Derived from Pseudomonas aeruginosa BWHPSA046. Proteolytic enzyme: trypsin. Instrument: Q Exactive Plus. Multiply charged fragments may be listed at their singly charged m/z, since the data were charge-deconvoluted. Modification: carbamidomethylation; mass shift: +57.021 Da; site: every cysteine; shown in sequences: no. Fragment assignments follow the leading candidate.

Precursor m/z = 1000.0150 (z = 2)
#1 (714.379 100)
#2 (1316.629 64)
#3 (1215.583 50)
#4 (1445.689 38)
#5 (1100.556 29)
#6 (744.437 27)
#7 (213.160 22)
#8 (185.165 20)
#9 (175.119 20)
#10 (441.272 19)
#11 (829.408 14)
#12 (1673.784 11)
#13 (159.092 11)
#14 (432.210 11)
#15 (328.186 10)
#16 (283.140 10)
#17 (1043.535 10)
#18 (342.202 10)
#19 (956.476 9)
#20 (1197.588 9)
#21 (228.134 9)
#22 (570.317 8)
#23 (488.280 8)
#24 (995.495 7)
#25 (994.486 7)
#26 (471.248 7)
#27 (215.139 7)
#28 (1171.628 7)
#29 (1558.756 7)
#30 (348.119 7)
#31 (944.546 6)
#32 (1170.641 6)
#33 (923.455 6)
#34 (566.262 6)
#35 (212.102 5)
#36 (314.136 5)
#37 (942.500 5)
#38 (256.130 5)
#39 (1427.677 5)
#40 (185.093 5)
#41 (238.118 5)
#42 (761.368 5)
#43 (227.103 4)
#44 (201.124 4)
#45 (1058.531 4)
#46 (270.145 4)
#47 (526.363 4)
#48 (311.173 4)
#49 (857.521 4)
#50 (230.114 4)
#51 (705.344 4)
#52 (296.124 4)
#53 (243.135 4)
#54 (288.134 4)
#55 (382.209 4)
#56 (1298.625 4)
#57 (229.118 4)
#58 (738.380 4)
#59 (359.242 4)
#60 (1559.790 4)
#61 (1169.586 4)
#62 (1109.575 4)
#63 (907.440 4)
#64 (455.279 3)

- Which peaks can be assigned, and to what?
  175.119 -> y(1); 185.165 -> a(2); 201.124 -> internal-LD-CO; 213.160 -> b(2); 215.139 -> internal-TL; 227.103 -> internal-PE; 229.118 -> internal-LD; 243.135 -> internal-LE; 328.186 -> internal-VLD; 342.202 -> internal-LDL; 359.242 -> y(3); 441.272 -> b(4); 471.248 -> y(4)-NH3; 488.280 -> y(4); 714.379 -> y(6); 829.408 -> y(7); 942.500 -> y(8); 956.476 -> b(9); 1043.535 -> y(9); 1100.556 -> y(10); 1170.641 -> b(11); 1171.628 -> b(11) iso1; 1197.588 -> y(11)-H2O; 1215.583 -> y(11); 1298.625 -> y(12)-H2O; 1316.629 -> y(12); 1427.677 -> y(13)-H2O; 1445.689 -> y(13); 1558.756 -> y(14); 1673.784 -> y(15)

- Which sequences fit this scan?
  #1 LVLDLETN(deam)GTLDPEEAIR - very high

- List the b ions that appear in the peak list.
  b2, b4, b9 and b11.

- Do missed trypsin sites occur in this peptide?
  None.